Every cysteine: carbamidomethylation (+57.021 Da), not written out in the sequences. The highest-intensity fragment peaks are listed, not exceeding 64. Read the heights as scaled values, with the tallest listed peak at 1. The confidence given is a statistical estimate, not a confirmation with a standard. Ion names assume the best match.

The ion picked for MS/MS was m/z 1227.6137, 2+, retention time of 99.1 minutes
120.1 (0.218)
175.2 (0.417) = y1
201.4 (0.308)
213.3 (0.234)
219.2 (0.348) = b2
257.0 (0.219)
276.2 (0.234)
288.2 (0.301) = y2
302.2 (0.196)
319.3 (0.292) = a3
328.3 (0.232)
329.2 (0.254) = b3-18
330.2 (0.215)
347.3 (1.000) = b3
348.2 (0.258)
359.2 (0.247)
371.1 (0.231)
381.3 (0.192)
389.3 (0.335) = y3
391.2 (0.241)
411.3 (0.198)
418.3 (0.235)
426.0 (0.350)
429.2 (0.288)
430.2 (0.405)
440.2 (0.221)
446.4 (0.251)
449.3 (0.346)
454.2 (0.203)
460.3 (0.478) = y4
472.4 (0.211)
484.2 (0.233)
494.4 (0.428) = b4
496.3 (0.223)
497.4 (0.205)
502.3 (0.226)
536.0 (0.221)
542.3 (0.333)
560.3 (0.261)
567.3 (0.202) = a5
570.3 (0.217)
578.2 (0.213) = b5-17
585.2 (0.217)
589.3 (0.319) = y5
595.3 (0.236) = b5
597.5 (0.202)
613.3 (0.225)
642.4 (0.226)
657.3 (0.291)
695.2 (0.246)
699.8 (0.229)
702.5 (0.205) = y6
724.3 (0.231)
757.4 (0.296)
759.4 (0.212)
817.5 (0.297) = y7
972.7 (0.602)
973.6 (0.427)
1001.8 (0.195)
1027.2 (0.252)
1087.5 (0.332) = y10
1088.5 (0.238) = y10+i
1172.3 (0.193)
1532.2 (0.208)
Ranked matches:
* FAQFTSLQSDLENGVN(deam)LEATIR	0.65
* FAQFTSLQSDLEN(deam)GVNLEATIR	0.35
The doubt is over which residue is modified.
Neutral mass: 2453.213 Da

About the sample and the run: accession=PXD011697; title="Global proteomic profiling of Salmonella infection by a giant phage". Conditions of this sample: organism: Salmonella enterica serovar Typhimurium; material: cells; medium: M9CA medium with glucose. Digestion of the proteins employed trypsin. Instrument for these spectra: Orbitrap Fusion Lumos. Fragment m/z values are accurate only to about 0.5.